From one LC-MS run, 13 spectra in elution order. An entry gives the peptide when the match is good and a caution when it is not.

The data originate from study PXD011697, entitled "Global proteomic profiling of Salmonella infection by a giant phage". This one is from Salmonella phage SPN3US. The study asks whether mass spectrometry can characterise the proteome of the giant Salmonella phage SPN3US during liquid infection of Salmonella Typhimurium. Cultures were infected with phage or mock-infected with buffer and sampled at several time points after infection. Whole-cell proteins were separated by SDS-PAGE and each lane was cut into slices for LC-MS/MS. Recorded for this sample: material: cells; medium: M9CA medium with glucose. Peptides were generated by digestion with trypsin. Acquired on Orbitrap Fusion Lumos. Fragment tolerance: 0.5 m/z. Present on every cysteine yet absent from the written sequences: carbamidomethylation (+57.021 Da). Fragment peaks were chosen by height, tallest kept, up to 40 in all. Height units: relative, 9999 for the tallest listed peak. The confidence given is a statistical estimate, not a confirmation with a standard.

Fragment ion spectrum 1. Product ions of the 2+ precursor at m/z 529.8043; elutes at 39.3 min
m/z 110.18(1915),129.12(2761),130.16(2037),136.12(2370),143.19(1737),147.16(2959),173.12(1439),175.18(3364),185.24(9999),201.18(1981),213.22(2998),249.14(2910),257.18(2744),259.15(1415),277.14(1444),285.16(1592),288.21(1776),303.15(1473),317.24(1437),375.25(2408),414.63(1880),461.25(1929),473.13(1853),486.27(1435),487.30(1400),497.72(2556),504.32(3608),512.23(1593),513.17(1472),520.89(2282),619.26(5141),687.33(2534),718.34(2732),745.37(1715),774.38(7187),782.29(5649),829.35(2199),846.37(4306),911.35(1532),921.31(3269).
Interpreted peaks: 147.16 (y1 +K), 317.24 (y3 +AV), 718.34 (y6 +SWQ), 846.37 (y7 +Q), 213.22 (b2 +LV), 129.12 (y1-H2O), 829.35 (y7-NH3), 185.24 (a2), 520.89 (p-H2O++)
Assignment: LVQSWQAVK (prob. 0.99)
Mods: none
Elemental formula: C49H79N13O13
Mass error: +1.9 ppm
Bond coverage: 4 of 8

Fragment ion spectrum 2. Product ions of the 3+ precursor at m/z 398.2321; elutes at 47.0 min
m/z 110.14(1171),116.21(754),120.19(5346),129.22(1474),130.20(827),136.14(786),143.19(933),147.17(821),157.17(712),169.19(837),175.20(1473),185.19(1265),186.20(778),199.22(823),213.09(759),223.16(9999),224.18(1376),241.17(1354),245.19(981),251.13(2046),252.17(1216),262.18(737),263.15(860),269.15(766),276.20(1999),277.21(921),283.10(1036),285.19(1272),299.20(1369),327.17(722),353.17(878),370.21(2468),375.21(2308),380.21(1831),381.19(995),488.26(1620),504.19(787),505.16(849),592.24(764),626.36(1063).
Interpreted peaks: 175.20 (y1 +R), 262.18 (y2 +S), 375.21 (y3 +L), 488.26 (y4 +I), 592.24 (b6), 353.17 (b7++ +L), 157.17 (y1-H2O), 504.19 (b5-NH3), 110.14 (H immonium)
Assignment: QHGPTALILSR (prob. 0.99)
Mods: none
Elemental formula: C52H89N17O15
Mass error: +1.7 ppm
Bond coverage: 5 of 10

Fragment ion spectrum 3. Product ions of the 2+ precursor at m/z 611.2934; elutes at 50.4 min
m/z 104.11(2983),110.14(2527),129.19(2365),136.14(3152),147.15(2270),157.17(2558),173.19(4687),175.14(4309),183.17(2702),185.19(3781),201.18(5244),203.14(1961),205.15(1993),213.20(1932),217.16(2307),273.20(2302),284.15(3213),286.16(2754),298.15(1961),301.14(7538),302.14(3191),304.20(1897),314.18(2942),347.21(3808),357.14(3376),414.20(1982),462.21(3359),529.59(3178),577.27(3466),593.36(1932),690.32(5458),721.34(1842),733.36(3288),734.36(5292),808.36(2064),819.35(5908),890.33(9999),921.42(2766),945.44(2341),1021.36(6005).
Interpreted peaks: 175.14 (y1 +R), 347.21 (y3 +AT), 462.21 (y4 +D), 577.27 (y5 +D), 690.32 (y6 +L), 819.35 (y7 +E), 890.33 (y8 +A), 1021.36 (y9 +M), 201.18 (b2 +VT), 157.17 (y1-H2O), 183.17 (b2-H2O), 314.18 (b3-H2O), 173.19 (a2), 304.20 (a3), 104.11 (M immonium)
Assignment: VTMAELDDATR (prob. 0.99)
Mods: none
Elemental formula: C49H84N14O20S
Mass error: +1.3 ppm
Bond coverage: 8 of 10

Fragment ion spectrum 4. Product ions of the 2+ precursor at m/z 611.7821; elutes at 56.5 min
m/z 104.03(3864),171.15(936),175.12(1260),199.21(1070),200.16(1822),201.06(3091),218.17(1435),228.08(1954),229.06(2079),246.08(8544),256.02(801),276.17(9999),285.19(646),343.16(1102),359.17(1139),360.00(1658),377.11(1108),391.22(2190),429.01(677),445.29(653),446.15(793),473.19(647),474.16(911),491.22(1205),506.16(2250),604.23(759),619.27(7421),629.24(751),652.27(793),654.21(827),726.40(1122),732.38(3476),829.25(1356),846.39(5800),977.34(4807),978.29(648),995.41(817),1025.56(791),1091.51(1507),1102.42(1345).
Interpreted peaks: 175.12 (y1 +R), 276.17 (y2 +T), 391.22 (y3 +D), 506.16 (y4 +D), 619.27 (y5 +L), 732.38 (y6 +I), 846.39 (y7 +N), 977.34 (y8 +M), 1091.51 (y9 +N), 246.08 (b2 +MN), 377.11 (b3 +M), 491.22 (b4 +N), 604.23 (b5 +I), 228.08 (b2-H2O), 229.06 (b2-NH3), 359.17 (b3-H2O), 360.00 (b3-NH3), 473.19 (b4-H2O), 474.16 (b4-NH3), 218.17 (a2), 978.29 (y8 M+1)
Assignment: MNMNILDDTR (prob. 0.99)
Mods: none
Elemental formula: C48H83N15O18S2
Mass error: +1.2 ppm
Bond coverage: 9 of 9

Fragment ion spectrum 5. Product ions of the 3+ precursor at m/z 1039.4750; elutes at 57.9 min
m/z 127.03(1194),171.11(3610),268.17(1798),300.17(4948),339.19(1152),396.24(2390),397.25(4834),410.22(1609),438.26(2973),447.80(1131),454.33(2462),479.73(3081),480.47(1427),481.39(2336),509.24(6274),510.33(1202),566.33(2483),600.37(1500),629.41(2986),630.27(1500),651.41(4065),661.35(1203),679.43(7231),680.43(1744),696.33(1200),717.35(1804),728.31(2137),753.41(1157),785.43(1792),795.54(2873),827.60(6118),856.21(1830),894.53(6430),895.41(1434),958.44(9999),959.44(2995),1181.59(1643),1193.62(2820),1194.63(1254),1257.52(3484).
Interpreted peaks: 397.25 (y3 +HIK), 728.31 (y6 +M(ox)PS), 958.44 (y8 +DD), 479.73 (y8++), 679.43 (b12++), 509.24 (b4-NH3), 795.54 (a7), 510.33 (b4-NH3 M+1), 959.44 (y8 M+1)
Assignment: HFLKTVPDNAAYEHDYEGADDM(ox)PSHIK (prob. 0.60)

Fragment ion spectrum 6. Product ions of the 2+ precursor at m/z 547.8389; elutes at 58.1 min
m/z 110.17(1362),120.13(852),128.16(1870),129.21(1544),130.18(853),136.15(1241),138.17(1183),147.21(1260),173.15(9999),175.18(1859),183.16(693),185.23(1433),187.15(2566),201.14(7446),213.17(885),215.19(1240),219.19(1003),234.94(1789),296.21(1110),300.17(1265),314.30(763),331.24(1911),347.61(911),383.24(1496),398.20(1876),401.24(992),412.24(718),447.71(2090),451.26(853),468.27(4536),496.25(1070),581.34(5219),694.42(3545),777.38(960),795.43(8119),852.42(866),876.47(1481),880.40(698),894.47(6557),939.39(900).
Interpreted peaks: 175.18 (y1 +R), 331.24 (y3 +GV), 468.27 (y4 +H), 581.34 (y5 +I), 694.42 (y6 +L), 795.43 (y7 +T), 398.20 (y7++), 894.47 (y8 +V), 447.71 (y8++), 201.14 (b2 +SI), 300.17 (b3 +V), 401.24 (b4 +T), 314.30 (y3-NH3), 451.26 (y4-NH3), 183.16 (b2-H2O), 383.24 (b4-H2O), 496.25 (b5-H2O), 173.15 (a2), 110.17 (H immonium)
Assignment: SIVTLIHGVR (prob. 0.99)
Mods: none
Elemental formula: C49H87N15O13
Mass error: +2.3 ppm
Bond coverage: 7 of 9

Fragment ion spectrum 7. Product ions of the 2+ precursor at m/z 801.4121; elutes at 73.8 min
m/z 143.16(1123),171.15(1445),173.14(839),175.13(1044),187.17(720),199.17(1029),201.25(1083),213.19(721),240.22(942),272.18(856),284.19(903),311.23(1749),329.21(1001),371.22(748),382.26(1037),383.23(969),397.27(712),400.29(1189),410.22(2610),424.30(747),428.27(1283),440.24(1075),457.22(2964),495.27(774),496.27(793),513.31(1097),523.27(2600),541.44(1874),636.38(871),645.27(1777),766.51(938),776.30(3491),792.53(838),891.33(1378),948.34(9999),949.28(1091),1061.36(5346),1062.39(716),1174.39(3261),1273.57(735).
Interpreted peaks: 175.13 (y1 +R), 457.22 (y5), 645.27 (y7 +GM), 776.30 (y8 +M), 891.33 (y9 +D), 948.34 (y10 +G), 1061.36 (y11 +I), 1174.39 (y12 +L), 1273.57 (y13 +V), 171.15 (b2 +GL), 329.21 (b4 +GT), 428.27 (b5 +V), 541.44 (b6 +L), 272.18 (y3-NH3), 440.24 (y5-NH3), 311.23 (b4-H2O), 410.22 (b5-H2O), 523.27 (b6-H2O), 636.38 (b7-H2O), 143.16 (a2), 400.29 (a5), 513.31 (a6), 792.53 (p-H2O++), 949.28 (y10 M+1), 1062.39 (y11 M+1)
Assignment: GLGTVLIGDMGMPAGGR (prob. 0.99)
Mods: none
Elemental formula: C67H116N20O21S2
Mass error: +1.9 ppm
Bond coverage: 10 of 16

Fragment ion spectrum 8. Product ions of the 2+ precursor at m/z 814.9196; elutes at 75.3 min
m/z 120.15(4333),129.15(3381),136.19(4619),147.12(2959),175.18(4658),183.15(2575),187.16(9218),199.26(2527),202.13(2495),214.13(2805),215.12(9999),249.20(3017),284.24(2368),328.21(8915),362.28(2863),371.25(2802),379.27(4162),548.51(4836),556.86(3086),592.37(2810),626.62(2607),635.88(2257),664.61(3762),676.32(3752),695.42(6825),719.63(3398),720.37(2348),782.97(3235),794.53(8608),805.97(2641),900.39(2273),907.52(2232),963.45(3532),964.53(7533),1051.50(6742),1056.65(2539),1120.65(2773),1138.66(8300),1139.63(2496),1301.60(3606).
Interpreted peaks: 175.18 (y1 +R), 548.51 (y6), 695.42 (y7 +F), 794.53 (y8 +V), 907.52 (y9 +I), 964.53 (y10 +G), 1051.50 (y11 +S), 1138.66 (y12 +S), 1301.60 (y13 +Y), 215.12 (b2 +DV), 328.21 (b3 +I), 187.16 (a2), 1120.65 (b11-H2O or y12-H2O), 805.97 (p-H2O++), 120.15 (F immonium), 136.19 (Y immonium), 1139.63 (y12 M+1)
Assignment: DVIYSSGIVFGTSGAR (prob. 0.99)
Mods: none
Elemental formula: C72H113N19O24
Mass error: +2.5 ppm
Bond coverage: 10 of 15

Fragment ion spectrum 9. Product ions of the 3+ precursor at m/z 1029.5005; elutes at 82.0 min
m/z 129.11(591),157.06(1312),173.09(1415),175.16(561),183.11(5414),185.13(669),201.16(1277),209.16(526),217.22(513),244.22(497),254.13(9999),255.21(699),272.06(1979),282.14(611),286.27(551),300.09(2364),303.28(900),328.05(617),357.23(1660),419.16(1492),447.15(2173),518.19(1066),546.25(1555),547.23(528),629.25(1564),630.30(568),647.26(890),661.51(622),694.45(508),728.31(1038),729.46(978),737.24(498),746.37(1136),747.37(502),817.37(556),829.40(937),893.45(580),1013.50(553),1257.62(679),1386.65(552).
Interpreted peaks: 175.16 (y1 +R), 303.28 (y2 +K), 746.37 (y6), 893.45 (y7 +M(ox)), 447.15 (y7++), 661.51 (y11++), 201.16 (b2 +VT), 272.06 (b3 +A), 157.06 (y1-H2O), 286.27 (y2-NH3), 728.31 (y6-H2O), 183.11 (b2-H2O), 254.13 (b3-H2O), 1013.50 (b10-H2O), 173.09 (a2), 244.22 (a3), 357.23 (a4), 747.37 (y6 M+1)
Assignment: VTAIPSDFVTVASTESCPFAIM(ox)ANEEKR (prob. 0.90)
Mods: oxidation on M22
Elemental formula: C133H212N34O46S2
Mass error: +2.0 ppm
Bond coverage: 7 of 27

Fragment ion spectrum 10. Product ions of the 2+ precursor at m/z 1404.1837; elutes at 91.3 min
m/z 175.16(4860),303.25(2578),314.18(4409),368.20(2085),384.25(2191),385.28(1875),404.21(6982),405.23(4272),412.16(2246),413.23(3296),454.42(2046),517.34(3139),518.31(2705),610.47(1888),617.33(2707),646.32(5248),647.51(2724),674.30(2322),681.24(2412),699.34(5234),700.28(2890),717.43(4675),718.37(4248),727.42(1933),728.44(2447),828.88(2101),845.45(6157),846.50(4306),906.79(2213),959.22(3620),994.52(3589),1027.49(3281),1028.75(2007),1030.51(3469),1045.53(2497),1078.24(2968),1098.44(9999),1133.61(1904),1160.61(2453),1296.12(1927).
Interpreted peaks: 175.16 (y1 +R), 994.52 (y8), 1133.61 (y20++), 1296.12 (y23++ +PID), 314.18 (b3 +SEP), 727.42 (b7), 1027.49 (b9 +YH), 1098.44 (b10 +A), 717.43 (y6-NH3), 699.34 (a7)
Assignment: SEPIDANYHAPEIAFSAPYLSEMVR (prob. 0.90)
Mods: none
Elemental formula: C126H187N31O40S
Mass error: +9.1 ppm
Bond coverage: 8 of 24

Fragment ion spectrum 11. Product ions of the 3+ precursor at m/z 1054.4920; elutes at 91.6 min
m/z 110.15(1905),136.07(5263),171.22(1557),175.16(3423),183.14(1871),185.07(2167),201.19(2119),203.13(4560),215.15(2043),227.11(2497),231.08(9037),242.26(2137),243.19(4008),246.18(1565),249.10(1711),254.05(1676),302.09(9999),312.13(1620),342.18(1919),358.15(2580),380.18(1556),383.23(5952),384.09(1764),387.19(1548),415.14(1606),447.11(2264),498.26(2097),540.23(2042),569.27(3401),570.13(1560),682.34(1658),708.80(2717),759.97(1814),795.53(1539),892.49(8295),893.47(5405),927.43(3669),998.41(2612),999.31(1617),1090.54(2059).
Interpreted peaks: 175.16 (y1 +R), 246.18 (y2 +A), 383.23 (y3 +H), 498.26 (y4 +D), 569.27 (y5 +A), 682.34 (y6 +I), 342.18 (y6++), 795.53 (y7 +L), 892.49 (y8 +P), 231.08 (b2 +TE), 302.09 (b3 +A), 415.14 (b4 +L), 203.13 (a2), 387.19 (a4), 110.15 (H immonium), 136.07 (Y immonium), 384.09 (y3 M+1), 570.13 (y5 M+1), 893.47 (y8 M+1)
Assignment: TEALYDTLFTTSDDEPGSYYPLIADHAR (prob. 0.90)
Mods: none
Elemental formula: C141H205N33O50
Mass error: +0.9 ppm
Bond coverage: 11 of 27

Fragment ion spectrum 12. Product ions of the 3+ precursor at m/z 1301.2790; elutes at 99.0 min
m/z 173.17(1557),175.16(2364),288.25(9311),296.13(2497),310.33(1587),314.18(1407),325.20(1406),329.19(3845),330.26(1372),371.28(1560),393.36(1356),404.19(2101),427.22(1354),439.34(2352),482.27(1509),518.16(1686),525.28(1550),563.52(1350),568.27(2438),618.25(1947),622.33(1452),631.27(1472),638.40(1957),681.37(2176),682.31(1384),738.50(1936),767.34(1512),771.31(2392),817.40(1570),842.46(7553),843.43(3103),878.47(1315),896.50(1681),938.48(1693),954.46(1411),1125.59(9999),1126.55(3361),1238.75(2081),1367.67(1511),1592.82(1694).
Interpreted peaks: 175.16 (y1 +R), 288.25 (y2 +I), 842.46 (y8), 1125.59 (y11 +PAD), 563.52 (y11++), 1238.75 (y12 +L), 1367.67 (y13 +E), 938.48 (y18++), 371.28 (b4), 817.40 (b8), 482.27 (b5-H2O), 771.31 (y7 or b14++), 843.43 (y8 M+1)
Assignment: GEPSEGM(ox)LCSFSELGISDDHSGIIELPADAPLGTDIR (prob. 0.90)
Mods: oxidation on M7
Elemental formula: C165H261N43O62S2
Mass error: +3.0 ppm
Bond coverage: 9 of 36

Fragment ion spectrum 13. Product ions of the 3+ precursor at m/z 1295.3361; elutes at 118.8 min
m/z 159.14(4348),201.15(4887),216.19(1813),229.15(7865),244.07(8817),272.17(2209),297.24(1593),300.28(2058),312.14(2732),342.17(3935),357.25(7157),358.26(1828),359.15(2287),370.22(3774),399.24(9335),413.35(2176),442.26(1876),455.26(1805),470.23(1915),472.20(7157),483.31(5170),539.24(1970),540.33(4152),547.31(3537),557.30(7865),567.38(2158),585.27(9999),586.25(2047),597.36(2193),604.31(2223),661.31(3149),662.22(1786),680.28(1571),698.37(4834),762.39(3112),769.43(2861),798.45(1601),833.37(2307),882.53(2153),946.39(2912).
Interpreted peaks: 547.31 (y5), 604.31 (y6 +G), 661.31 (y7 +G), 762.39 (y8 +T), 833.37 (y9 +A), 946.39 (y10 +L), 229.15 (b2 +DL), 342.17 (b3 +I), 399.24 (b4 +G), 585.27 (b5 +W), 698.37 (b6 +I), 680.28 (b6-H2O), 201.15 (a2), 159.14 (W immonium), 662.22 (y7 M+1)
Assignment: DLIGWIDQPSVELSNALM(ox)HHPDINLILATGGPGM(ox)VK (prob. 0.90)
Mods: oxidation on M18 and oxidation on M34
Elemental formula: C172H275N45O53S2
Mass error: +5.6 ppm
Bond coverage: 11 of 35